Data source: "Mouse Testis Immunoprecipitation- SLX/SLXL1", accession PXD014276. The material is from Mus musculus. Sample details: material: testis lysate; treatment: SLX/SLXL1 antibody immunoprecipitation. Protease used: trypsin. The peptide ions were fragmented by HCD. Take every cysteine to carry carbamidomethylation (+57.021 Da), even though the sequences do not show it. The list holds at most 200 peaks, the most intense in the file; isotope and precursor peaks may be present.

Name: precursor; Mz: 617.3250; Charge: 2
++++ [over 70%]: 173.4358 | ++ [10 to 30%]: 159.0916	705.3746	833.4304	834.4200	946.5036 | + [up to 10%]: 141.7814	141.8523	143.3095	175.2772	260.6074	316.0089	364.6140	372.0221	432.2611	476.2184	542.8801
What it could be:
1. WTLQCIISGR (0.90)
Formula: C54H88N16O15S | Share of listed intensity explained: 25% | Bond coverage: 4 of 9 | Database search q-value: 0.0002 | Protein match: Fascin-3 (Fscn3, Q9QXW4) | Organism: Mus musculus | Order taken from the database: W1-T2, C5-I6, I7-R10
Ions assigned:
imm(W)	159.0916
y_4	432.2611
y_6	705.3746
y_7	833.4304
y_8	946.5036